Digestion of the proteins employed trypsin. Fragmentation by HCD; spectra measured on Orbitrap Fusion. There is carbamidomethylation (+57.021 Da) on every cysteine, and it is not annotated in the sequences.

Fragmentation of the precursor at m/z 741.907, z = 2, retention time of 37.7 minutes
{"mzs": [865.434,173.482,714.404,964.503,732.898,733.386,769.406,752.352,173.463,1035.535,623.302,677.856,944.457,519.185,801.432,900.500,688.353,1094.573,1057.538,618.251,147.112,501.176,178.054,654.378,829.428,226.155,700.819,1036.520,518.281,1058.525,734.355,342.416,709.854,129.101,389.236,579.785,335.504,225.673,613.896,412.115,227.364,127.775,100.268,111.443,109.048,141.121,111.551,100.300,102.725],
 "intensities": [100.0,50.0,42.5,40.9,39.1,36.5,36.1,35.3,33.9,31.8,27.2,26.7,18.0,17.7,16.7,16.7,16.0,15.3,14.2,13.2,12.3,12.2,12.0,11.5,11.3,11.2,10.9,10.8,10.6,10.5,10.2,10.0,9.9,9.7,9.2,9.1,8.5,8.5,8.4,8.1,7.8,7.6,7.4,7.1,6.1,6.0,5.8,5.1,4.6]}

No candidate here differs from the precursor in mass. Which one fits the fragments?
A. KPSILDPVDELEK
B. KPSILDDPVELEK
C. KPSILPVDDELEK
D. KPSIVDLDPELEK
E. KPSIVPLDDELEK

B

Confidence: 99%
Peaks accounted for: y1 (147.112) | y3 (389.236) | y4 (518.281) | y6 (714.404) | y7 (829.428) | y8 (944.457) | y9 (1057.538) | y12++ (677.856) | b2 (226.155) | b6 (654.378) | b7 (769.406) | b10 (1094.573) | y1-H2O (129.101) | precursor-H2O++ (732.898) | precursor-NH3++ (733.386)
Looks chimeric with: ADGGM[Oxidation]AVIESLM[Oxidation]EK, 2+, precursor 741.84. Ions: b6 (519.185) | b7 (618.251) | y5 (623.302) | y6 (752.352) | y7 (865.434) | y8 (964.503) | y9 (1035.535)